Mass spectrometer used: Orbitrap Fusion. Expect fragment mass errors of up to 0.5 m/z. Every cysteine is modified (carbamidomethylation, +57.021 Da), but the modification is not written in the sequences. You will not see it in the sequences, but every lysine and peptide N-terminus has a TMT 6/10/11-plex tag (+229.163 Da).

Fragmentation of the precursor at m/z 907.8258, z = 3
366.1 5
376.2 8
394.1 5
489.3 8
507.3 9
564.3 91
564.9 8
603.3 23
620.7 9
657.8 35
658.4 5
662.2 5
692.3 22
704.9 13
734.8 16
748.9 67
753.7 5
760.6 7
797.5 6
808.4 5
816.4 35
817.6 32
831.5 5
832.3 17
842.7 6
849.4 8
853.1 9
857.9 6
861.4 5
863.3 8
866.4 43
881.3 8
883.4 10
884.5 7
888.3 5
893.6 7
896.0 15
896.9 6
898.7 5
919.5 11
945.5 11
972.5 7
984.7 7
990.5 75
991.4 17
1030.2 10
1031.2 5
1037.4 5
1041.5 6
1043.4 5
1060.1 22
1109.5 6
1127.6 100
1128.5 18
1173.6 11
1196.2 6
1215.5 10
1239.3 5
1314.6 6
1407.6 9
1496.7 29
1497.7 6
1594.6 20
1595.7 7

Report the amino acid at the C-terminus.
Lysine (K).

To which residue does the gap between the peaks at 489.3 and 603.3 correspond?
Delta = 114.0; match: asparagine (N) (residue mass 114.0).

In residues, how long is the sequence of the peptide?
A total of 21 residues.

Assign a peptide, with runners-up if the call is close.
1. TPSFGISAPQVS(+79.97)IPDVNVNLK	confident

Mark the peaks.
376.2 -> y1 +K, 489.3 -> y2 +L, 603.3 -> y3 +N, 816.4 -> y5 +NV, 1127.6 -> y8 +PDV, 564.3 -> y8 2+, 620.7 -> y9 2+ +I, 1407.6 -> y10 +S(+79.97), 753.7 -> y11 2+ +V, 866.4 -> y13 2+ +PQ, 945.5 -> y15 2+ +SA, 1196.2 -> y20 2+, 662.2 -> b4, 832.3 -> b6 +GI, 919.5 -> b7 +S, 990.5 -> b8 +A, 1215.5 -> b10 +PQ, 1314.6 -> b11 +V, 657.8 -> b11 2+, 1594.6 -> b13 +S(+79.97)I, 1060.1 -> b18 2+, 1173.6 -> b20 2+ +NL, 1109.5 -> y8-H2O, 853.1 -> y14-H3PO4 2+, 972.5 -> b8-H2O, 692.3 -> b12-H3PO4 2+, 1496.7 -> b13-H3PO4, 748.9 -> b13-H3PO4 2+, 797.5 -> b14-H3PO4 2+, 1030.2 -> y17 2+ or y7, 991.4 -> b8 M+1, 1128.5 -> y8 M+1, 1497.7 -> b13-H3PO4 M+1, 1595.7 -> b13 M+1